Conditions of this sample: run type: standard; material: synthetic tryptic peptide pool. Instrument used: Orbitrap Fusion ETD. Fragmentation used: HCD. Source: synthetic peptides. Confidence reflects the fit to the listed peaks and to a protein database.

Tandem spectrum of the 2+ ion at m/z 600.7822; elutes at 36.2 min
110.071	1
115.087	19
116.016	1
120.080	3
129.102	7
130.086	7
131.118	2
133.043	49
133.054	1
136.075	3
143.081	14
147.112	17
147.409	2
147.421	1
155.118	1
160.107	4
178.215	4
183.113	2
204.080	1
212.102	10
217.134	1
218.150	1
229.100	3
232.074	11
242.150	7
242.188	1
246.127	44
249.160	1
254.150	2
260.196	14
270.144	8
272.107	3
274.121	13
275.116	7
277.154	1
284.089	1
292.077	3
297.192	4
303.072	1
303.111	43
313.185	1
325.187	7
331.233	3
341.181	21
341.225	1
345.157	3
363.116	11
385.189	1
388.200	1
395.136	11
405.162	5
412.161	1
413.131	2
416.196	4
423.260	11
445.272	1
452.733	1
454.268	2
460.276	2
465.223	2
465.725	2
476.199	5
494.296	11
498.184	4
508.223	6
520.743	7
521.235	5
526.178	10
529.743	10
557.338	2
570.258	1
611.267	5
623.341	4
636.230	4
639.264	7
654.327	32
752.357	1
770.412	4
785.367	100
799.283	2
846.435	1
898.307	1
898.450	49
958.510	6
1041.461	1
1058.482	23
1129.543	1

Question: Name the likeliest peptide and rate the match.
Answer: AAC[+57.0215]IMC[+57.0215]AYLK (confidence 0.99)

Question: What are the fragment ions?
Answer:
| m/z | ion |
|---|---|
| 115.087 | a2 |
| 129.102 | y1-H2O |
| 130.086 | y1-NH3 |
| 133.043 | immonium C(cam) |
| 136.075 | immonium Y |
| 143.081 | b2 |
| 147.112 | y1 |
| 204.080 | int(AC[+57.0215]-CO) |
| 232.074 | int(AC[+57.0215]) |
| 242.188 | y2-H2O |
| 246.127 | int(C[+57.0215]I-CO) |
| 249.160 | int(YL-CO) |
| 260.196 | y2 |
| 274.121 | int(C[+57.0215]I) |
| 275.116 | a3 |
| 277.154 | int(YL) |
| 292.077 | int(MC[+57.0215]) |
| 303.111 | b3 |
| 345.157 | int(AC[+57.0215]I) |
| 363.116 | int(MC[+57.0215]A) |
| 388.200 | a4 |
| 395.136 | int(C[+57.0215]AY) |
| 405.162 | int(C[+57.0215]IM) |
| 416.196 | b4 |
| 423.260 | y3 |
| 476.199 | int(AC[+57.0215]IM) |
| 494.296 | y4 |
| 508.223 | int(C[+57.0215]AYL) |
| 521.235 | y8-NH3^2+ |
| 526.178 | int(MC[+57.0215]AY) |
| 529.743 | y8^2+ |
| 654.327 | y5 |
| 785.367 | y6 |
| 898.450 | y7 |
| 1041.461 | y8-NH3 |
| 1058.482 | y8 |

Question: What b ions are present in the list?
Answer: b2, b3 and b4.

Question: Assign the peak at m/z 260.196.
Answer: It is y2 at m/z 260.196: the last 2 residues (LK), charge 1+.